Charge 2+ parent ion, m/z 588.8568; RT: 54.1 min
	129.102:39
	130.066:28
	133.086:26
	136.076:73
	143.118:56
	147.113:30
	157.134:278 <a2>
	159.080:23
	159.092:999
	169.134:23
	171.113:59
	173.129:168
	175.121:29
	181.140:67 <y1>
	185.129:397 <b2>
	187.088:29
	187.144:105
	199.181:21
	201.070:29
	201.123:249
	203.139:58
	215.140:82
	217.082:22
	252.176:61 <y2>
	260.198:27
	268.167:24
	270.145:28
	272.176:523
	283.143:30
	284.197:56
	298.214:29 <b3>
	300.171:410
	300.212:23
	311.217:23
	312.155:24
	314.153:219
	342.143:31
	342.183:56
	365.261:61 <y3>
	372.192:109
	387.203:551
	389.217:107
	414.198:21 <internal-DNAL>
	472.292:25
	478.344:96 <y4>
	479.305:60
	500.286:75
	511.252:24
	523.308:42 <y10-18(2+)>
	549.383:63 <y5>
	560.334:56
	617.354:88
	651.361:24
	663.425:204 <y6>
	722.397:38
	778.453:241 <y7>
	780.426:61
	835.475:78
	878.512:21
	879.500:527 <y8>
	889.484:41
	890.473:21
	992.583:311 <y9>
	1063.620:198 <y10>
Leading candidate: IALTDNALIAR[+6.0201]
ID confidence: confident
Other candidates: -
Calculated monoisotopic mass: 1175.6970 Da
Precursor error: +1.8 ppm
Cleavages seen: 10 of 10
From protein: Large ribosomal subunit protein uL30 (RPL7, P18124)
Location: 167-177
Taxon: Homo sapiens
Precursor neutral mass: 1175.699 Da

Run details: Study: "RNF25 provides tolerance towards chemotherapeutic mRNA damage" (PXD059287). Derived from Homo sapiens. Sample conditions: strain: HAP1; material: cells; dose: 5 µM; time: 4 hours; extract: diGly (ubiquitin remnant) peptide enrichment. The peptides come from proteins digested with trypsin. Tandem mass spectra were obtained on Q Exactive Plus by means of HCD fragmentation.